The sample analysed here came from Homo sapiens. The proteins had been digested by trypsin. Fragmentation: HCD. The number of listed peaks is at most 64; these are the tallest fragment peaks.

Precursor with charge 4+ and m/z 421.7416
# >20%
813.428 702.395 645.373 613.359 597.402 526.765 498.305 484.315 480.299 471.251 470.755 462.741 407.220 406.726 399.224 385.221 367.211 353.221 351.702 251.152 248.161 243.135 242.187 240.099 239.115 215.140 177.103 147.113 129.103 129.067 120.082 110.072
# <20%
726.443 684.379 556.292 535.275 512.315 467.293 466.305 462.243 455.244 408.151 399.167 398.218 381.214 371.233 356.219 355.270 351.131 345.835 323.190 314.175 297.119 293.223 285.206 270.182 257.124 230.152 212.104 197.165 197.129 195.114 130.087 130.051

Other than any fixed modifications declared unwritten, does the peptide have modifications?
No reportable modification.

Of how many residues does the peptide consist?
14 amino acid residues.

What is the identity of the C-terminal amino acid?
K, lysine.

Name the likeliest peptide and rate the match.
LKLELEQQGFIHTK [confident]

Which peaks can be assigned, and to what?
110.07 immonium H | 120.08 immonium F | 129.10 y1-18 | 130.09 y1-17 | 147.11 y1 | 215.14 int. LE-28 | 230.15 y2-18 | 239.12 int. HT | 242.19 b2 | 243.14 int. LE | 248.16 y2 | 251.15 int. IH | 257.12 int. QQ | 323.19 y5^2 | 351.70 y6^2 | 353.22 int. KLE-18 | 355.27 b3 | 356.22 int. LEL | 367.21 y3-18 | 371.23 int. KLE | 385.22 y3 | 398.22 int. FIH | 406.73 y7-18^2 | 407.22 y7-17^2 | 455.24 int. GFIH | 466.31 b4-18 | 467.29 b4-17 | 470.76 y8-18^2 | 471.25 y8-17^2 | 480.30 y4-18 | 484.32 b4 | 498.31 y4 | 535.28 y9-18^2 | 597.40 b5 | 645.37 y5 | 684.38 y6-18 | 702.40 y6 | 726.44 b6 | 813.43 y7-17

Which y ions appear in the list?
y1, y2, y3, y4, y5 and y6.